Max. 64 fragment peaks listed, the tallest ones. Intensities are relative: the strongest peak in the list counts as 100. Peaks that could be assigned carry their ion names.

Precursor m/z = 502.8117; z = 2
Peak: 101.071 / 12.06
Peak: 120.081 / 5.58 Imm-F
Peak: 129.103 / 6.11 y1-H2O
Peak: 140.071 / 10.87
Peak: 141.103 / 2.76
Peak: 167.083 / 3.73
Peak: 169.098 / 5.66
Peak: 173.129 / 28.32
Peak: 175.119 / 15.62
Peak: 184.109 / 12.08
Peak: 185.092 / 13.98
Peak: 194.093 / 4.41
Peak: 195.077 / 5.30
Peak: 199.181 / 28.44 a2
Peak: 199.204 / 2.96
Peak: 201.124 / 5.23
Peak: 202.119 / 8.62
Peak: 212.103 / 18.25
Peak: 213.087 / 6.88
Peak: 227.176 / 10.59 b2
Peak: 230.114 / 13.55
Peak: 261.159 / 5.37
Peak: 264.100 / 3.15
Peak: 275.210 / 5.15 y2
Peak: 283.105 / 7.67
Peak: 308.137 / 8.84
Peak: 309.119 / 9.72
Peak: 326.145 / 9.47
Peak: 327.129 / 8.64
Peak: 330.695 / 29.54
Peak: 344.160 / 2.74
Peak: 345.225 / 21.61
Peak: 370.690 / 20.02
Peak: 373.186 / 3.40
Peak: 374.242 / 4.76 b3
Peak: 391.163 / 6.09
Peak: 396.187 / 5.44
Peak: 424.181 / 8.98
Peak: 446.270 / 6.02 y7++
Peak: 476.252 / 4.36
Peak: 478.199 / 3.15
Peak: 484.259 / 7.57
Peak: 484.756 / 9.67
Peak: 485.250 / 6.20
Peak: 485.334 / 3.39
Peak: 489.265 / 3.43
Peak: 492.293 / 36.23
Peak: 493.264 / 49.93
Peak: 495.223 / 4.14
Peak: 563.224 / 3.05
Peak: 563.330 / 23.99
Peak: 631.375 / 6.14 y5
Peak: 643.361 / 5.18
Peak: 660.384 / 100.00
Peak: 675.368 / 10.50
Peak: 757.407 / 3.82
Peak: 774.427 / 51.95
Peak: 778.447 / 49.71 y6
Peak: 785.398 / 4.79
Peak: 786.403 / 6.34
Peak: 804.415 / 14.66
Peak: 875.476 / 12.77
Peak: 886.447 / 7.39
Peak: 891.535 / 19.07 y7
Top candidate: ILFNEIKK (fairly confident, 90%)
Modified residues: none
Elemental formula: C48H81N11O12
Calculated monoisotopic mass: 1003.6066 Da
Precursor error: +2.2 ppm
Source protein: CBS domain-containing protein (MMP1016, Q6LYH5)
Protein positions: 286-293
Observed mass: 1003.609 Da
Order not fixed by the main ion series: N4-I6
Further peaks fit a co-eluting peptide: QTNPAFGIR (2+), giving 175.119 [y1], 230.114 [b2], 344.160 [b3], 345.225 [y3], 492.293 [y4], 563.330 [y5], 660.384 [y6], 774.427 [y7], 875.476 [y8]

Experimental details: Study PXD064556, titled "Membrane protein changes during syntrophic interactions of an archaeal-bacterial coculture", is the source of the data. Species listed for the study: Nitratidesulfovibrio vulgaris str. Hildenborough and Methanococcus maripaludis S2. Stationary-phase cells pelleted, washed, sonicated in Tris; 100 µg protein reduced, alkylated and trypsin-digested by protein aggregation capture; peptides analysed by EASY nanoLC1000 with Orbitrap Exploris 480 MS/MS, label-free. Experimental condition: treatment: monoculture; material: whole cells; medium: CCMA medium, anaerobic, 37 °C; time: stationary phase. The enzyme used for digestion was trypsin. Fragment spectra were generated by HCD and measured on Orbitrap Exploris 480.